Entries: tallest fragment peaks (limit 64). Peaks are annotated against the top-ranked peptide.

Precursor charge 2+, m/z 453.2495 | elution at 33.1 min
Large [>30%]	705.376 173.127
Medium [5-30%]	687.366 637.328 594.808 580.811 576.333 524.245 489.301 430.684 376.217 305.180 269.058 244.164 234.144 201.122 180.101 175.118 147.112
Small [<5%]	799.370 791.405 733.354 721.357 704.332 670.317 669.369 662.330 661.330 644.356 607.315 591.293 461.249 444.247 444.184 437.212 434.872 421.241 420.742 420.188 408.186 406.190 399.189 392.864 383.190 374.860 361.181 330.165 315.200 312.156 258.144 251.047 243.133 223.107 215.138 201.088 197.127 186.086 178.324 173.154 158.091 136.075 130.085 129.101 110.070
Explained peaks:
m/z 147.112: y_1
m/z 234.144: y_2
m/z 305.180: y_3
m/z 376.217: y_4
m/z 489.301: y_5
m/z 576.333: y_6
m/z 705.376: y_7
m/z 201.122: b_2
m/z 330.165: b_3
m/z 129.101: y_1-H2O
m/z 130.085: y_1-NH3
m/z 180.101: y_4-NH3++
m/z 687.366: y_7-H2O
m/z 312.156: b_3-H2O
m/z 399.189: b_4-H2O
m/z 173.127: a_2
m/z 444.247: prec-H2O++
m/z 215.138: internal-LE-CO
m/z 243.133: internal-LE
Top hit: SLESIAASK (99%)
Mods: none
Calculated mass: 904.4866 Da
Matched intensity: 63%
Bonds covered: 7 of 8
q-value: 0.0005
Cleavage: one end was not made by the enzyme
Residues whose order the peaks leave open: S1-L2

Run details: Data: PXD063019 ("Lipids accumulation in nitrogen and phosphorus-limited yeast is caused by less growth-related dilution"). The study's record names Yarrowia lipolytica and Rhodotorula toruloides. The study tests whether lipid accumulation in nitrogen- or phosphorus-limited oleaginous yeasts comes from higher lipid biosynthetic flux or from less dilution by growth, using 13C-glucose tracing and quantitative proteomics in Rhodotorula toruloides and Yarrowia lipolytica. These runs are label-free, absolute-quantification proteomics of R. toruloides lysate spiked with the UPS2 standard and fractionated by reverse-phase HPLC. Recorded for this sample: strain: IFO0880; material: cells; method: label-free data-dependent acquisition, Orbitrap Fusion Lumos. Peptides were generated by digestion with trypsin. Note that fragmentation was by HCD.